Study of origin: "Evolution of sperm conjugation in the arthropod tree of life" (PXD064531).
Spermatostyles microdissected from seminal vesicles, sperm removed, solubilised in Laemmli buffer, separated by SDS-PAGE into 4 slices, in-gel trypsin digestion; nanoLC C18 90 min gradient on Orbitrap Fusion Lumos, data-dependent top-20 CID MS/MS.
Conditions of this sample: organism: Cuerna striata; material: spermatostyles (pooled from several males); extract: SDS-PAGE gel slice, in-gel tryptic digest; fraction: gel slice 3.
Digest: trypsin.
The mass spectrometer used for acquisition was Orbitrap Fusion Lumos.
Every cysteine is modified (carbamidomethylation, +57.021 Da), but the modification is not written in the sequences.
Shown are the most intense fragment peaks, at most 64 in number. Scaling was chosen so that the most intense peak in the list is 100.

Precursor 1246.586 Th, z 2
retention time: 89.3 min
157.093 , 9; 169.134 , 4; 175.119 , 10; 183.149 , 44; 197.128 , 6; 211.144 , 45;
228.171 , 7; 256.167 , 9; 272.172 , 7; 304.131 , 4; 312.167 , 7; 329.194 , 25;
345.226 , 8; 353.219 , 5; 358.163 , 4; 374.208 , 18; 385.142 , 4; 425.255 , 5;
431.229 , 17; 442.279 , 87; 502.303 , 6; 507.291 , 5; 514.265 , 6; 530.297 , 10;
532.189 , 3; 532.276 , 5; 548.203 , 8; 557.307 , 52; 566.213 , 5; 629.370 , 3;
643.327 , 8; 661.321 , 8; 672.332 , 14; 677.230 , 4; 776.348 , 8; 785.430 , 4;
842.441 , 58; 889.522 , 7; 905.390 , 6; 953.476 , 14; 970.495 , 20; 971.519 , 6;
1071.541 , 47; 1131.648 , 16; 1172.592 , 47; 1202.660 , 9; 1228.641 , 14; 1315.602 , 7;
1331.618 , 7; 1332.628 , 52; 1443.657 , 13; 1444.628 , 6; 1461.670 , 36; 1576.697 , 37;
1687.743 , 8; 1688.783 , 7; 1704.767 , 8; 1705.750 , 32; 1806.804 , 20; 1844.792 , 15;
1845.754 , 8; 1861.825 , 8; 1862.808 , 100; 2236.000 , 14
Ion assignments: 175.119 (y(1) +R), 272.172 (y(2) +P), 329.194 (y(3) +G), 442.279 (y(4) +L), 557.307 (y(5) +D), 672.332 (y(6) +D), 842.441 (y(8) +GL), 970.495 (y(9) +Q), 1071.541 (y(10) +T), 1172.592 (y(11) +T), 1332.628 (y(12) +C), 1461.670 (y(13) +E), 1576.697 (y(14) +D), 1705.750 (y(15) +E), 1806.804 (y(16) +T), 256.167 (b(3) +GVV), 353.219 (b(4) +P), 629.370 (b(6) +LY), 312.167 (y(3)-NH3), 425.255 (y(4)-NH3), 953.476 (y(9)-NH3), 1315.602 (y(12)-NH3), 1443.657 (y(13)-H2O), 1444.628 (y(13)-NH3), 1687.743 (y(15)-H2O), 228.171 (a(3)), 169.134 (int VP-CO), 183.149 (int PL-CO), 197.128 (int VP), 211.144 (int PL), 374.208 (int PLY), 431.229 (int PLYG), 532.276 (int PLYGT), 661.321 (int PLYGTE)
Possible identities:
#1 GVVPLYGTEDECTTQGLDDLGPR (confident)
PTMs: only the fixed ones
Formula: C105H166N28O40S
Monoisotopic mass: 2491.1537 Da
Explained intensity: 71%
Cleavages seen: 18 of 22
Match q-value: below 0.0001
Protein match: Fructose-bisphosphate aldolase (g.28722, A0A1B6FL84)
Precursor neutral mass: 2491.157 Da
Stretches of unproven order: G1-V3, L5-Y6, G16-L17